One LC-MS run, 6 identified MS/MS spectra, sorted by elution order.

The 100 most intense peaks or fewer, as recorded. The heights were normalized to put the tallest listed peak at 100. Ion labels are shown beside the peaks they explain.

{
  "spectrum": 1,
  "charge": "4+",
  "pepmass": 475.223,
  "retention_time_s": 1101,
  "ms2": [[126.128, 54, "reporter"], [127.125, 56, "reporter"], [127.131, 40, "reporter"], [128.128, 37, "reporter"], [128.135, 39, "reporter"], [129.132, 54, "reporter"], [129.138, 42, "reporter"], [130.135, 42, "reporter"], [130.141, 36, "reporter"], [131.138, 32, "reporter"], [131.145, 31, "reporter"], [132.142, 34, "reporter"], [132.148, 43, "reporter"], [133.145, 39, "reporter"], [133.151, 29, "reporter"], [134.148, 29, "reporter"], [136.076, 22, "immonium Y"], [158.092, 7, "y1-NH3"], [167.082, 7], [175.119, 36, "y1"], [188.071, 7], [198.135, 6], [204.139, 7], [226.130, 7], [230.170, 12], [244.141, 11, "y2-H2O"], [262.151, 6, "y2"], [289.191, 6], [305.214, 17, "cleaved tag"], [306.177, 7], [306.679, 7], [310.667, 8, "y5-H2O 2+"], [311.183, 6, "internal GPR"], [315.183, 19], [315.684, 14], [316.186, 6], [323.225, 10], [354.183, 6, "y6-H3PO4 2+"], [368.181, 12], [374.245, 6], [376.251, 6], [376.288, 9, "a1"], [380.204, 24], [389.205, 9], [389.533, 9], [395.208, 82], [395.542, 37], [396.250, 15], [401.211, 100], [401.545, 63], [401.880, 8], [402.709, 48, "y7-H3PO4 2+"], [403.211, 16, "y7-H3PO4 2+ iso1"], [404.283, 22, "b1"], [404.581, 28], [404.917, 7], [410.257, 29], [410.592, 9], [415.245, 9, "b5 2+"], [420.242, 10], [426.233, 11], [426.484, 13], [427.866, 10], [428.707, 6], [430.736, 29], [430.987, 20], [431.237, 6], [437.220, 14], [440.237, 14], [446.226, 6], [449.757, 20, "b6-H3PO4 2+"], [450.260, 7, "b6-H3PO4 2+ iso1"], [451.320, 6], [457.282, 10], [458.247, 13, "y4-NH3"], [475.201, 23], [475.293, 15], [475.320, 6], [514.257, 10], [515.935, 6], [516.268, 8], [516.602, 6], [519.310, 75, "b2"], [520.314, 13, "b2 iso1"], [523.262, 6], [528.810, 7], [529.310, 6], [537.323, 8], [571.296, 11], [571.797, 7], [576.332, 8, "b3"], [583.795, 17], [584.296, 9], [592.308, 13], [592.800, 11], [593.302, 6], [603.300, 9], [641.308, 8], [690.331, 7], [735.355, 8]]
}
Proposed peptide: (tmtpro)-VDGPRS(ph)PS(ph)YGRSR
Probability: 85%
Other possibilities: (tmtpro)-VDGPRS(ph)PSYGRS(ph)R (15%)

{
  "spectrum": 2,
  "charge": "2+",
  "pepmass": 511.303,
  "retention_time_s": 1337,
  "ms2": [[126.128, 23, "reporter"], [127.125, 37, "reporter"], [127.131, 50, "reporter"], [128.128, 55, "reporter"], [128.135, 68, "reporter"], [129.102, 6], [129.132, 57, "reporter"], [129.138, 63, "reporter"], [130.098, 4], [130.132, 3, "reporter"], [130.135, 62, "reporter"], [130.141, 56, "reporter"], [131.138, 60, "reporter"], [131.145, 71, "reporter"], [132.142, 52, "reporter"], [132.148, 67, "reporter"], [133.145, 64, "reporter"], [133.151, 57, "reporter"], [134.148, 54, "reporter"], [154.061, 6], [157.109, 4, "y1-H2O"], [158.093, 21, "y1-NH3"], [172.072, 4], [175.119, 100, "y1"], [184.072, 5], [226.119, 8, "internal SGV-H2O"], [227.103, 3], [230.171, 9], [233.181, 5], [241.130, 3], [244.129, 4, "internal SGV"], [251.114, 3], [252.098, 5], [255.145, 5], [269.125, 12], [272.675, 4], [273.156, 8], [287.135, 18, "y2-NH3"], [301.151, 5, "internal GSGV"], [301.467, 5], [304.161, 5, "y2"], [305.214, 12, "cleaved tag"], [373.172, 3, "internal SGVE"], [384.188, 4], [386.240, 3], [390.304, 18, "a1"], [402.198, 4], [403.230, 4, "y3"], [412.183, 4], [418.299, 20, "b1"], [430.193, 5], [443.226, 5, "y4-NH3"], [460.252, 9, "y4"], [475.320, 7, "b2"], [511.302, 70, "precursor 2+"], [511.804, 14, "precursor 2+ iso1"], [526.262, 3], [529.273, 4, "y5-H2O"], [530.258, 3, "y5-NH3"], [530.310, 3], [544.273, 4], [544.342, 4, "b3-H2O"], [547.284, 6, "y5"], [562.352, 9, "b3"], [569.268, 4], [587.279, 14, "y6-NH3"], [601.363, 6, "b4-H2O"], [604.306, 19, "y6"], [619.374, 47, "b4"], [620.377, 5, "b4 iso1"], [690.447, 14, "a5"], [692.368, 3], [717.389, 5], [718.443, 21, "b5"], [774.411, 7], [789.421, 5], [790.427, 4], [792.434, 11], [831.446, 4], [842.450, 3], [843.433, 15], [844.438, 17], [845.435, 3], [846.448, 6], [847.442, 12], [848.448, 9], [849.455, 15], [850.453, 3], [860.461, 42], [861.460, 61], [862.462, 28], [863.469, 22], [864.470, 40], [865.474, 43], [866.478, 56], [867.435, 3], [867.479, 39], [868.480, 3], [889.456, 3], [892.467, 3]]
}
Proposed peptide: (tmtpro)-IGSGVER
Probability: 99%
Other possibilities: nothing close

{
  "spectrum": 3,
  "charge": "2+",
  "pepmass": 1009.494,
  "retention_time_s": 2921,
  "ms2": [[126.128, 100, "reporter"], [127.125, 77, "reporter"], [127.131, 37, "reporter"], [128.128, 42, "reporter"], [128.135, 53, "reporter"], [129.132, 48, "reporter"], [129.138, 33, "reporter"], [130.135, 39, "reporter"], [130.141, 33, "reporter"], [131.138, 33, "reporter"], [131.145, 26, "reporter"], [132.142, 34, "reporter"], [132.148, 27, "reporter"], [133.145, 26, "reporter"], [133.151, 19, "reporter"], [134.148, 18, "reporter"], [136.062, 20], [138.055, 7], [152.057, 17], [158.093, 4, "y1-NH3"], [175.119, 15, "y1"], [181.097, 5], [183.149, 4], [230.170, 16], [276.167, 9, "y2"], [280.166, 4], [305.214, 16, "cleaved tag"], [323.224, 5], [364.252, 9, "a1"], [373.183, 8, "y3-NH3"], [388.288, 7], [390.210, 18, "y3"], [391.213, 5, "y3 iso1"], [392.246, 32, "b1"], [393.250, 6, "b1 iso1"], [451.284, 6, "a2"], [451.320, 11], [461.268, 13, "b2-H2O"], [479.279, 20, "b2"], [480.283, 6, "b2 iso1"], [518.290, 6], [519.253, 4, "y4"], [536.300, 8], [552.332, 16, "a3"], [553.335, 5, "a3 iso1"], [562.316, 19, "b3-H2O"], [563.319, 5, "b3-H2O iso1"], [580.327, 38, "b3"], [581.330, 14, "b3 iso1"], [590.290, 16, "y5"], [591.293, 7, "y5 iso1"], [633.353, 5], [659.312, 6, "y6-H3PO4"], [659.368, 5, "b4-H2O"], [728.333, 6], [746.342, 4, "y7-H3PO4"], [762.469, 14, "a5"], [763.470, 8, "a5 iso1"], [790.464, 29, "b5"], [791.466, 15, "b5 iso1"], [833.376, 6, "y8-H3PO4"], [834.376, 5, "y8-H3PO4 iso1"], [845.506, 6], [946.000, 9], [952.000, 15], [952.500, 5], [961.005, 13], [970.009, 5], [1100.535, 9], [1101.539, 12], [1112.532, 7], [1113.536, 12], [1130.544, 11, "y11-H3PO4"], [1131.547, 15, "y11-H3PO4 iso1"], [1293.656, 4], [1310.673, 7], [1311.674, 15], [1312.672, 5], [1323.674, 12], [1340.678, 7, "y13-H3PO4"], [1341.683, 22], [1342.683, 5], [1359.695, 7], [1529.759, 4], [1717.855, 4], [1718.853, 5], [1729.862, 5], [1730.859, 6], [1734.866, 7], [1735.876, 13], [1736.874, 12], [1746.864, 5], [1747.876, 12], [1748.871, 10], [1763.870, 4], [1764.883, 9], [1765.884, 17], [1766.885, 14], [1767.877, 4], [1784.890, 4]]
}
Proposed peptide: (tmtpro)-SSTPLPTVSSS(ph)AENTR
Probability: 85%
Other possibilities: (tmtpro)-SSTPLPTVSS(ph)SAENTR (5%)

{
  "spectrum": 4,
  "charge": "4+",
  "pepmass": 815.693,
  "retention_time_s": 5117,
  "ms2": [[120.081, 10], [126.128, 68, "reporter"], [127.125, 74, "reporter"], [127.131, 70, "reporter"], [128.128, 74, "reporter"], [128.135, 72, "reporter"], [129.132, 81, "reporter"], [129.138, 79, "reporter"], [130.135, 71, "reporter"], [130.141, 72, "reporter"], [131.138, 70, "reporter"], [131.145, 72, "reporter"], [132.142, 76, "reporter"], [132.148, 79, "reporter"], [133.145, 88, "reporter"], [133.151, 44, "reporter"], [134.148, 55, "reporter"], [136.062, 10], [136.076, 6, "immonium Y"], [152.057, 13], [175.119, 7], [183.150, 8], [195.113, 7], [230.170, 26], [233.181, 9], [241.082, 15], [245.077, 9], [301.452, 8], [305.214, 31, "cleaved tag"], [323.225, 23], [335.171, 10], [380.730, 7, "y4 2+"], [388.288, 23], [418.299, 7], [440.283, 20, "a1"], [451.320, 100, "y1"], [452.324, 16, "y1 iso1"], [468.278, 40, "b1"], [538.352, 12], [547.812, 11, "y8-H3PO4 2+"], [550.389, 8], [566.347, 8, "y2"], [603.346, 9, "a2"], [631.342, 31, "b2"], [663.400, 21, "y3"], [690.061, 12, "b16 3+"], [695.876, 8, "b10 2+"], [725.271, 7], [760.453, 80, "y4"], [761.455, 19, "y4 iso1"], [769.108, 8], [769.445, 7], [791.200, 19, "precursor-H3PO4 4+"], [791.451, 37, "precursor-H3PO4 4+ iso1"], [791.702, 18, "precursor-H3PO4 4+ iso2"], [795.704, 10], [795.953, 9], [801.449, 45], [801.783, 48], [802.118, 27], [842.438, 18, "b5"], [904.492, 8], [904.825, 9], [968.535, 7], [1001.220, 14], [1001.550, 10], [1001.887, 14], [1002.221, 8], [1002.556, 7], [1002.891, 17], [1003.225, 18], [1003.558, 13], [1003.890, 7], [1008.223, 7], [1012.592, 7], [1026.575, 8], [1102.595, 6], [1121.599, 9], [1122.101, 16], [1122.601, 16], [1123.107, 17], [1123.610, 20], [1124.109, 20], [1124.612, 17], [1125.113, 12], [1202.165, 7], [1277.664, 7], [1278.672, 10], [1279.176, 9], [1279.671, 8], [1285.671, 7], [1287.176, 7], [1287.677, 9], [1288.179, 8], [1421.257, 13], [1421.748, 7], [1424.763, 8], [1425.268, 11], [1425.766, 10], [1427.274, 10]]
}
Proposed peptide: (tmtpro)-YYPGGPPTPRPLLPTRPPAS(ph)PPDK(tmtpro)
Probability: 85%
Other possibilities: nothing close

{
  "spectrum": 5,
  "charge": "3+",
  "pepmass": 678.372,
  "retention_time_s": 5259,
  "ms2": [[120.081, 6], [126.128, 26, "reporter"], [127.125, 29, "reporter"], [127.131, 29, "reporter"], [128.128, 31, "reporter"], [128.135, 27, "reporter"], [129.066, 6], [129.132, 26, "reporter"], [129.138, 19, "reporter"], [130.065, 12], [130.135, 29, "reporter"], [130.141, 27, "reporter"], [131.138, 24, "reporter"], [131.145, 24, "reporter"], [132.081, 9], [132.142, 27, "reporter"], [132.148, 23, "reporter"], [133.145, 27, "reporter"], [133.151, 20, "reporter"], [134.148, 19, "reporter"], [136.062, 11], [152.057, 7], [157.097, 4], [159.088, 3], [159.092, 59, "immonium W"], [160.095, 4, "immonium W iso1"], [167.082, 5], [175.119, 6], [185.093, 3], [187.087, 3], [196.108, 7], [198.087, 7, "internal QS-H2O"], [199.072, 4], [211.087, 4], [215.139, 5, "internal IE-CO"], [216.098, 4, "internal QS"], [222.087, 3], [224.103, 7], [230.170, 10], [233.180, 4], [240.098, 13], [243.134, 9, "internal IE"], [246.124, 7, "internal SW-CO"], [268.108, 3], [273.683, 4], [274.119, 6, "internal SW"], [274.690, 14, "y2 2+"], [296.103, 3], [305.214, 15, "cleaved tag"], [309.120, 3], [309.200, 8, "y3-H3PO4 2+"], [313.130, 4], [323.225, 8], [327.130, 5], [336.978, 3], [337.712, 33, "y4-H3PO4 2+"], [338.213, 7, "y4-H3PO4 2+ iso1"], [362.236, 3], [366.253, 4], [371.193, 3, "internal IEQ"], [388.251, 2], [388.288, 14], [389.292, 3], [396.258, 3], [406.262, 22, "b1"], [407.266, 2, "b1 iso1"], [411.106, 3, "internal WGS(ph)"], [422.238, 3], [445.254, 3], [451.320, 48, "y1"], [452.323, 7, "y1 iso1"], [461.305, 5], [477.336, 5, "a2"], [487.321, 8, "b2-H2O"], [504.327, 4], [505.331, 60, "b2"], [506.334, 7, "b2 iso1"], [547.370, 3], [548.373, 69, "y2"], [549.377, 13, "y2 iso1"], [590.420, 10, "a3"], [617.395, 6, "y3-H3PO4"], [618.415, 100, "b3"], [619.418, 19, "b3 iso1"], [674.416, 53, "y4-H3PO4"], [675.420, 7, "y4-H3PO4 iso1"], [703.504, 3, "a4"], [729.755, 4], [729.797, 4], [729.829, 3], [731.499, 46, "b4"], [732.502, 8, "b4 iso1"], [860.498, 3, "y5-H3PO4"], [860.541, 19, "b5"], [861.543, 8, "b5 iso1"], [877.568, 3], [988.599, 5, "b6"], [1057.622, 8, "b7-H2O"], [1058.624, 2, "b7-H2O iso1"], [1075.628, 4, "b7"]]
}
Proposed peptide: (tmtpro)-TVIIEQSWGS(ph)PK(tmtpro)
Probability: 99%
Other possibilities: nothing close

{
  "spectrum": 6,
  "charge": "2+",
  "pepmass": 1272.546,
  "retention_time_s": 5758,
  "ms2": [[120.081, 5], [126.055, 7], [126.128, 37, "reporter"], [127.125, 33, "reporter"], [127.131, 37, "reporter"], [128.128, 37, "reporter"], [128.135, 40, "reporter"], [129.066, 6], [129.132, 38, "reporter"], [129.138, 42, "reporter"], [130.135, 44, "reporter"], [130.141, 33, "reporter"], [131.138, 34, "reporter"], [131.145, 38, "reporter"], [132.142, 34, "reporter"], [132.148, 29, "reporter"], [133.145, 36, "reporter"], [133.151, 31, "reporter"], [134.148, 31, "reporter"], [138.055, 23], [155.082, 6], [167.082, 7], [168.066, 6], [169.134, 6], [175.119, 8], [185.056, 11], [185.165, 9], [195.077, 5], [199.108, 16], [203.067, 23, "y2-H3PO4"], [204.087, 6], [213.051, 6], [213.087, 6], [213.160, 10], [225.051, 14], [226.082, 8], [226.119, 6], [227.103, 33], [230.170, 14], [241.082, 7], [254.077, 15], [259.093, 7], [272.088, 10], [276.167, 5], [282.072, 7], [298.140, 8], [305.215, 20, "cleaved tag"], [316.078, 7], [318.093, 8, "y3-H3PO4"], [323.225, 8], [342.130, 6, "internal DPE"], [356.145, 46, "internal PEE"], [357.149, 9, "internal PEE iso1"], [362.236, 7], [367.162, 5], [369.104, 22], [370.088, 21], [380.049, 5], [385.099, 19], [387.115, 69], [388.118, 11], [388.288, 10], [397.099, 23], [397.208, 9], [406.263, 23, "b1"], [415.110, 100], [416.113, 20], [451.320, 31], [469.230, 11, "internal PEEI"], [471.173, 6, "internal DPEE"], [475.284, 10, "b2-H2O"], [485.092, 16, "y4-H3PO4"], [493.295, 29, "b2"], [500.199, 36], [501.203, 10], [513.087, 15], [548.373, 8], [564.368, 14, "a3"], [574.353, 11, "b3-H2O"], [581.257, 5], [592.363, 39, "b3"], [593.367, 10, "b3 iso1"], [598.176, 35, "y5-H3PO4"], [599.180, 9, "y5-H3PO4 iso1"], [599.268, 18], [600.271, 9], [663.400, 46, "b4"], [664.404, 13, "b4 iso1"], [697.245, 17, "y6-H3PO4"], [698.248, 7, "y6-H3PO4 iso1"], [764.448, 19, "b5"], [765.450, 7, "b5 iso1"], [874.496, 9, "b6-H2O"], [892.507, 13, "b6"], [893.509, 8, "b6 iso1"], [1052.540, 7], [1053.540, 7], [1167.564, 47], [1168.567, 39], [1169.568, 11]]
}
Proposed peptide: [+304.2071]-TSVATQC[+58.0055]DPEEIIVLS[+79.9663]DS[+79.9663]D
Probability: 90%
Other possibilities: nothing close

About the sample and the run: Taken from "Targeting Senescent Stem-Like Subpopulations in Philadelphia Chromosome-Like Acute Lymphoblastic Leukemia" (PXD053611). Species sampled: Mus musculus. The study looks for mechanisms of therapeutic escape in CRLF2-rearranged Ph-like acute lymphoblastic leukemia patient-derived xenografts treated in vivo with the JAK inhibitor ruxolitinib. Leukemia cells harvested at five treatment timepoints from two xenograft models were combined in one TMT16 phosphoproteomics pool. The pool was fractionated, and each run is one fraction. The sample: run type: fraction series; material: leukemia cells from xenograft; health: CRLF2-rearranged Ph-like B-cell acute lymphoblastic leukemia; treatment: ruxolitinib in vivo; extract: TiO2 phosphopeptide enrichment; mixed channels: ruxolitinib 0, 3, 7, 28, 56 days in two xenograft models; fraction: 9. Enzyme used for proteolysis: trypsin. Fragmentation by HCD; spectra measured on Q Exactive HF.